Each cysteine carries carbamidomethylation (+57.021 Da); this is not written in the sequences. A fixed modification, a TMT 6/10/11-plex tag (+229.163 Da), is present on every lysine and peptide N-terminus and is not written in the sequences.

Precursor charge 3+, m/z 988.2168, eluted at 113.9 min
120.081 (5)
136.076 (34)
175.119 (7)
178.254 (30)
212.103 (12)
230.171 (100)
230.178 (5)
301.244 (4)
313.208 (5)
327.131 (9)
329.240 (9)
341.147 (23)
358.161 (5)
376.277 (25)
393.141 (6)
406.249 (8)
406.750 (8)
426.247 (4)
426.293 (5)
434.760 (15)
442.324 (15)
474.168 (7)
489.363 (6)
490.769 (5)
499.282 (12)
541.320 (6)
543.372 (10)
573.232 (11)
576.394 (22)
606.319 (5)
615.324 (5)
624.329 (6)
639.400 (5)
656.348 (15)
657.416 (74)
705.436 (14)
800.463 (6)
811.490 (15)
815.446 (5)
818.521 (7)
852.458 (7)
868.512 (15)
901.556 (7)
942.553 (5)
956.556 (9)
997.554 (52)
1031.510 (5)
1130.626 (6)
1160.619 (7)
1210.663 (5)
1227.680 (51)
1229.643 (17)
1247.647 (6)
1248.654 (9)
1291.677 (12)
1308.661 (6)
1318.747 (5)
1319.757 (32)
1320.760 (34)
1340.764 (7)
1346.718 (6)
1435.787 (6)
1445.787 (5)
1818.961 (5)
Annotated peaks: 136.076 = immonium Y, 212.103 = internal NP, 230.171 = tag ion, 301.244 = a1+, 327.131 = internal PND, 329.240 = b1+, 341.147 = internal PGGE, 376.277 = y1+, 442.324 = b2+, 474.168 = internal PNDM[+15.9949], 489.363 = y2+, 543.372 = b3+, 576.394 = y3+, 639.400 = b4-H2O+, 657.416 = b4+, 705.436 = y4+, 811.490 = b6+, 818.521 = y5+, 868.512 = b7+, 901.556 = y6-CH4SO+, 997.554 = b8+, 1130.626 = y8-CH4SO+, 1160.619 = b9+, 1227.680 = y9-CH4SO+, 1229.643 = b10-H2O+, 1247.647 = b10+, 1248.654 = b10+ isotope, 1291.677 = y9+, 1340.764 = y10-CH4SO+, 1346.718 = b11+, 1445.787 = b12+
Best candidate: VITNPGGEYSVVLIPNDM[+15.9949]IESLK, probability 99%
Precursor error: +5.0 ppm
Bond coverage: 17 of 22
Protein match: AbrB family transcriptional regulator (Dhaf_3590, B8FQS0)
Taxon: Desulfitobacterium hafniense
Stretches of unproven order: P5-G6, P15-M18

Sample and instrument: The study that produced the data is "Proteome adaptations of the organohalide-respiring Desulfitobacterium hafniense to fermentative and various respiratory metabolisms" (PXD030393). Organism of origin: Desulfitobacterium hafniense DCB-2. Conditions of this sample: strain: DCB-2; material: cells; extract: OFF-Gel peptide fraction; fraction: 01. Proteins were subjected to digestion with trypsin. The instrument in this experiment was Orbitrap Fusion Lumos; ions were fragmented by HCD.